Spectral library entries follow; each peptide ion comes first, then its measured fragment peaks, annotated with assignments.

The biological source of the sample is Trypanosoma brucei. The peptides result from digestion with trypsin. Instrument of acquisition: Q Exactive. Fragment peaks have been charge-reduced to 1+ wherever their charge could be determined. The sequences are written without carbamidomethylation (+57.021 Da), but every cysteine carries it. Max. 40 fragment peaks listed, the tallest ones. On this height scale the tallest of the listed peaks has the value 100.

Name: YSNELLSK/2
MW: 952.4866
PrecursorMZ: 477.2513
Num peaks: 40
101.072 4
102.055 6 immonium E
110.072 5
119.050 5
120.081 11
129.066 8
129.103 29 y1-H2O
130.086 7 y1-NH3
131.081 4
136.076 100 immonium Y
147.113 11 y1
157.134 4
159.077 4
175.119 8
178.087 6
209.104 6
212.103 4
223.108 16 a2
234.145 10 y2
235.145 4
240.098 10
241.082 4
249.160 4
251.103 8 b2
331.126 5 internal SNE
339.203 6
347.229 9 y3
357.177 5 internal NEL
444.209 6 internal SNEL
460.316 5 y4
584.377 23
589.359 4 y5
675.332 8
685.426 6
692.343 5
703.399 23 y6
790.432 41 y7
800.407 6
838.395 5
953.500 10 parent
Reliability: 99%

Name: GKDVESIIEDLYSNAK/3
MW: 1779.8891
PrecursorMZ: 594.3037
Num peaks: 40
102.056 10 immonium E
120.081 19
129.102 21 y1-H2O
130.066 10
130.087 6 y1-NH3
136.076 29 immonium Y
147.077 4
147.113 5 y1
159.078 3
159.092 21
167.056 5
173.129 3
175.119 9
185.166 3
187.108 3
187.144 8
201.123 11 y2-NH3
215.139 6
229.118 4
239.094 19
285.008 41
299.061 27
332.192 3 y3
355.070 56
356.070 100
358.162 4 internal IED
386.216 4
419.226 15 y4
529.264 4 b5
582.286 34 y5
607.280 4
646.365 12
695.377 4 y6
717.409 19
729.384 23 b7
793.346 4
810.398 12 y7
903.482 8
939.449 19 y8
940.433 6
Reliability: 99%

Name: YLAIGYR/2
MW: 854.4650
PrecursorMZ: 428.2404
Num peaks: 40
110.072 5
120.081 16
129.066 4
129.103 13
130.087 5
136.076 100 immonium Y
141.102 8
147.113 6
157.134 10 internal LA-CO
158.093 6 y1-NH3
159.092 4
173.129 4
175.119 28 y1
185.129 4 internal LA
197.129 12
199.181 15
208.953 3
215.139 13
227.176 5
249.160 40 a2
271.177 4
272.173 29
277.154 16 b2
288.203 16
299.139 4
378.177 5 y3-NH3
385.256 4
395.204 11 y3
451.268 18
508.289 14 y4
517.312 5
555.292 6
573.336 14
579.326 66 y5
614.330 24
630.394 26
670.389 32
692.411 12 y6
743.478 6
1055.532 4
Reliability: 99%

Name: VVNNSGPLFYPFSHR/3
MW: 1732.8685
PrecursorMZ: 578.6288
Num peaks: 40
101.071 7
103.040 61
110.072 10 immonium H
120.081 47 immonium F
129.103 16
131.070 8
133.086 57
136.076 57 immonium Y
147.066 12
147.113 9
159.092 8
171.149 38 a2
175.097 7
175.119 20 y1
177.113 21
183.150 19 internal PL-CO
190.053 6
191.092 8
199.144 11 b2
211.145 10 internal PL
219.149 16
228.134 9
229.093 7 internal NN
249.161 7
286.139 9
314.134 6
371.156 13
399.213 10 y3
444.247 20
546.280 13 y4
561.314 8
643.332 100 y5
686.373 12
806.394 39 y6
822.365 9
842.467 8
953.465 23 y7
1049.540 13
1075.553 7
1163.592 7 y9
Reliability: 99%